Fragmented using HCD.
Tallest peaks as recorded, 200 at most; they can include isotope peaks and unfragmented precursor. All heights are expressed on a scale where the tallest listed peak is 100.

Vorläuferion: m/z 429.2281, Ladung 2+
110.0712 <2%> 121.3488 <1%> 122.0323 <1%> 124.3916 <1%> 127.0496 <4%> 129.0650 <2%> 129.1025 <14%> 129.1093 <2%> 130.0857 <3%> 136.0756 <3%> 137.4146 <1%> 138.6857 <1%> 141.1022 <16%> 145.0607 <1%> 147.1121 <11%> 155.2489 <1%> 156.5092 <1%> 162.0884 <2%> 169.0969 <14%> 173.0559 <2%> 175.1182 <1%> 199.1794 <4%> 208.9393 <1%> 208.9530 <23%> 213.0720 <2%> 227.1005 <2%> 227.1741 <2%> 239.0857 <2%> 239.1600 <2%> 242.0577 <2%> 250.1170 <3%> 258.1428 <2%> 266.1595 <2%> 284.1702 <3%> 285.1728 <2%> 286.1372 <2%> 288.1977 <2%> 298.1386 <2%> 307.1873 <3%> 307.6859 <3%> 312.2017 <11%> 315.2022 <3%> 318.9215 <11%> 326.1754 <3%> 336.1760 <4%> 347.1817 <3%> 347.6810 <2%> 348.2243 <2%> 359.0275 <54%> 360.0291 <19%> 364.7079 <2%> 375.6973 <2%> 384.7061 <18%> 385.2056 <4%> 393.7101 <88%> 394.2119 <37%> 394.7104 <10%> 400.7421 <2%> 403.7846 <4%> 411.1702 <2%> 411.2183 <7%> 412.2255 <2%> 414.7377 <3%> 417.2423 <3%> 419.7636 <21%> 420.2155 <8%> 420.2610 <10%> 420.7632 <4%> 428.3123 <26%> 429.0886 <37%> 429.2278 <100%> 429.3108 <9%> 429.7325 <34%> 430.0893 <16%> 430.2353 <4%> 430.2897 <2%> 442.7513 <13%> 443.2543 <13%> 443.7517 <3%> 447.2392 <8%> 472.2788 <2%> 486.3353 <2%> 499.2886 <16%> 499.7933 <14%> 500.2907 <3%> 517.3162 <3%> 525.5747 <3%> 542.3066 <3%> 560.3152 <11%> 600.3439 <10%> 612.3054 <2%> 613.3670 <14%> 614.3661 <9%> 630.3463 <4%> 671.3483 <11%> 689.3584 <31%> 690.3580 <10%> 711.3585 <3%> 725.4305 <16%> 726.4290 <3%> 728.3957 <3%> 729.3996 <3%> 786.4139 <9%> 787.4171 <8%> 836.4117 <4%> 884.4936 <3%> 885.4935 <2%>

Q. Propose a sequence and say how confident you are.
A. APELYHK
Match confidence: confident, 99%

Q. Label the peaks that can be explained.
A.
m/z 110.0712: Imm-H
m/z 129.1025: y1-H2O
m/z 130.0857: y1-NH3
m/z 136.0756: Imm-Y
m/z 141.1022: a2
m/z 147.1121: y1
m/z 169.0969: b2
m/z 227.1005: PE internal
m/z 266.1595: y2-H2O
m/z 284.1702: y2
m/z 298.1386: b3
m/z 336.1760: y5-H2O 2+
m/z 384.7061: y6-H2O 2+
m/z 385.2056: y6-H2O 2+ iso1
m/z 393.7101: y6 2+
m/z 394.2119: y6 2+ iso1
m/z 394.7104: y6 2+ iso2
m/z 411.2183: b4
m/z 412.2255: b4 iso1
m/z 429.2278: precursor 2+
m/z 429.7325: precursor 2+ iso1
m/z 430.2353: precursor 2+ iso2
m/z 447.2392: y3
m/z 542.3066: y4-H2O
m/z 560.3152: y4
m/z 671.3483: y5-H2O
m/z 689.3584: y5
m/z 690.3580: y5 iso1
m/z 786.4139: y6
m/z 787.4171: y6 iso1